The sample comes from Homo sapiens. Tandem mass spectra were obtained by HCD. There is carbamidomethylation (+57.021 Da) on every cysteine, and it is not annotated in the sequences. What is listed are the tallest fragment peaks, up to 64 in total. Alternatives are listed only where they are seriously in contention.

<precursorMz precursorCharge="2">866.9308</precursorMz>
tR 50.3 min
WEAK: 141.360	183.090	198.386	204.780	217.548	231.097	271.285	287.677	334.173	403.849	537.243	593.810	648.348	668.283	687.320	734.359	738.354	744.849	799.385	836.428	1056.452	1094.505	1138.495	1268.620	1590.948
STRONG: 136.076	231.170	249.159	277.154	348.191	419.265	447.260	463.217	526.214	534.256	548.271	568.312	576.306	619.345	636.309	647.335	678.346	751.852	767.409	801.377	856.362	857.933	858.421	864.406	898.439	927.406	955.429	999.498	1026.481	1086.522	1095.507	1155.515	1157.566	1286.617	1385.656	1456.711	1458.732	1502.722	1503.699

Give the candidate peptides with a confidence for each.
IYAVEASTMAQHAEVL (0.99)

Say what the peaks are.
136.076 → imm Y
231.170 → y2
249.159 → a2
277.154 → b2
334.173 → YAV internal
348.191 → b3
419.265 → a4
447.260 → b4
463.217 → YAVE internal
568.312 → y5
576.306 → b5
619.345 → a6
647.335 → b6
678.346 → y6-H2O
687.320 → b13++
734.359 → b7
751.852 → b14++
767.409 → y7
801.377 → b15++
857.933 → parent-H2O++
858.421 → parent-NH3++
898.439 → y8
999.498 → y9
1086.522 → y10
1157.566 → y11
1286.617 → y12
1385.656 → y13
1456.711 → y14
1502.722 → b14